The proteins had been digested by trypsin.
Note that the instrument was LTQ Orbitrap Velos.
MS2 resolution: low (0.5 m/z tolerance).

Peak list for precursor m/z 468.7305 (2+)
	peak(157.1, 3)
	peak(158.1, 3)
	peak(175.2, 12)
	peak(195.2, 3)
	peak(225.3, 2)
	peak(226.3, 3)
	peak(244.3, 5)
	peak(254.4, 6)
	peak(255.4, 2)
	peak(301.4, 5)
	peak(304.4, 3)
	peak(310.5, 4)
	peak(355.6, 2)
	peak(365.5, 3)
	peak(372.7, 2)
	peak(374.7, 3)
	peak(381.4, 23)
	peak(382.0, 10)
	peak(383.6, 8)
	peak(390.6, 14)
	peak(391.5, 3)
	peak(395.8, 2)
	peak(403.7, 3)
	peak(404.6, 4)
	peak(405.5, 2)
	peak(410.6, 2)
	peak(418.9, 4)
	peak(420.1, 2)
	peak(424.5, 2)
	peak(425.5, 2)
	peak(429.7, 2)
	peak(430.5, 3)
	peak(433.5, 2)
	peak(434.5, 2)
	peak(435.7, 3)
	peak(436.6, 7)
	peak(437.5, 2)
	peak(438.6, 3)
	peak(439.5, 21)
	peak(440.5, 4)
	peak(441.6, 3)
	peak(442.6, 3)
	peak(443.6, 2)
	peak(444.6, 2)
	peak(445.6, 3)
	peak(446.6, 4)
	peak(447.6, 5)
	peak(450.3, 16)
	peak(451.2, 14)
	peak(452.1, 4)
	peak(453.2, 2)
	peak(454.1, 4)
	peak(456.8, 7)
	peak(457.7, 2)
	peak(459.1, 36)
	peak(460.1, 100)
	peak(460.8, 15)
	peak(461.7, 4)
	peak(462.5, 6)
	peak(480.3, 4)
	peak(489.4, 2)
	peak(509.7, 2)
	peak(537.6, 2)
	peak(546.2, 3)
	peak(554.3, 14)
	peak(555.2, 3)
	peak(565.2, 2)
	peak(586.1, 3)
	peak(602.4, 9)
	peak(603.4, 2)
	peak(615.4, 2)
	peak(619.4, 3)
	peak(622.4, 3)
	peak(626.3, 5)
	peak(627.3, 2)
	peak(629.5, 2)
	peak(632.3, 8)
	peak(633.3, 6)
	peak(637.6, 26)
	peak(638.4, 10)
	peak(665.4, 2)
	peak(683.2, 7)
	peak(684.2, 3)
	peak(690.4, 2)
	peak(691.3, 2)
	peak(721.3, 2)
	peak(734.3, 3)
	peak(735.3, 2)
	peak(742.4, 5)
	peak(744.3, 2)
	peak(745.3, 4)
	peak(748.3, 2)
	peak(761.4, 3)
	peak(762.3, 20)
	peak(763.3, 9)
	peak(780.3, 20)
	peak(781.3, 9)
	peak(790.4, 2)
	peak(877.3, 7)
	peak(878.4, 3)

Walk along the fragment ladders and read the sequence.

A precursor at m/z 468.7305 with charge 2+ means a neutral mass of 935.446 Da.

y series, read from the C-terminus, beginning at water plus a proton (19.018):
y1 175.2: +156.2 = R
y 554.3: +379.1 = an unassigned stretch
y 683.2: +128.9 = E
y 780.3: +97.1 = P
From the last y ion to the whole peptide (MH+): 156.2 = R

Start at 1.007 (a proton) and follow the b series from the N-terminus:
b 546.2: +545.2 = an unassigned stretch
b 762.3: +216.1 = a gap that could be D + T, or E + S
(MH+ - H2O) less the final b ion: 156.1 = R

The complement of y 554.3 lies 163.0 from b 546.2: Y

Sequence with mass gaps: RPEY[gap 216.1]R.

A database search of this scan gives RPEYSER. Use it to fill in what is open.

SE weighs 216.075, for the gap of 216.1.
Whole peptide: calculated 935.446 Da, measured 935.446.

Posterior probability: 0.99
Labelled peaks: {"y(1)-18": 157.1, "y(1)": 175.2, "y(6)(2+)": 390.6, "p-18(2+)": 460.1, "b(4)": 546.2, "y(4)": 554.3, "y(4) M+1": 555.2, "y(5)": 683.2, "y(5) M+1": 684.2, "b(6)-18": 744.3, "b(6)-17": 745.3, "b(6)": 762.3, "y(6)": 780.3, "y(6) M+1": 781.3}